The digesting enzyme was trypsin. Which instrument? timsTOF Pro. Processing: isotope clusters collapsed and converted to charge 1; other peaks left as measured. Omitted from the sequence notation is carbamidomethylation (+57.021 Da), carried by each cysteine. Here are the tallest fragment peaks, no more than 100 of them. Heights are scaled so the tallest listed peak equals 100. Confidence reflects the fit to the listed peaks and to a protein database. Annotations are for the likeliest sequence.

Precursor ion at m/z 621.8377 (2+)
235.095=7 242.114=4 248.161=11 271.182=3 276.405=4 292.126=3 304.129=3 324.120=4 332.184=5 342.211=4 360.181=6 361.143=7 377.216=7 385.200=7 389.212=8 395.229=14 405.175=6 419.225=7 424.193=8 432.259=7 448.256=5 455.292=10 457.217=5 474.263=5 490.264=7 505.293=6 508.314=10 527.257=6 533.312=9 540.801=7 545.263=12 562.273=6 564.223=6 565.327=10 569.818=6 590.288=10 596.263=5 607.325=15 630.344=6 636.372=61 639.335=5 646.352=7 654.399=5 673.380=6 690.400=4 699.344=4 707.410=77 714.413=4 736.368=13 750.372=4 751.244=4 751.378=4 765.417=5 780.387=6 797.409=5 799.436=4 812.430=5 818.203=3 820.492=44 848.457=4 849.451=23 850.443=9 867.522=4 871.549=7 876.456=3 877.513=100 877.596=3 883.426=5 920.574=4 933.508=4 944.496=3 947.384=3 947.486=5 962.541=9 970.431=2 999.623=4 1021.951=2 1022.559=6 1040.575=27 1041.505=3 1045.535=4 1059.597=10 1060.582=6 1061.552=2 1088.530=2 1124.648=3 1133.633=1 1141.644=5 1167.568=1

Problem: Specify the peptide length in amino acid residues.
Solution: 12 residues in total.

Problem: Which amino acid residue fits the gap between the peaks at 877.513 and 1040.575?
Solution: Delta = 163.062; match: tyrosine (Y) (residue mass 163.063).

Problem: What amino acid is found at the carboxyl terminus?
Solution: K = lysine.

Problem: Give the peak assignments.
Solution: {"248.161": "y2+ +TK", "395.229": "y3+ +F", "508.314": "y4+ +L", "636.372": "y6+ +AG", "707.410": "y7+ +A", "820.492": "y8+ +L", "877.513": "y9+ +G", "1040.575": "y10+ +Y", "848.457": "b9+", "377.216": "y3-H2O+", "1022.559": "y10-H2O+", "405.175": "b4-H2O+"}

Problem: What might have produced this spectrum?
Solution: TTYGLAAGLFTK (confidence 99%)

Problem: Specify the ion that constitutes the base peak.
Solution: m/z 877.513 is y9+: the last 9 residues (GLAAGLFTK), charge 1+.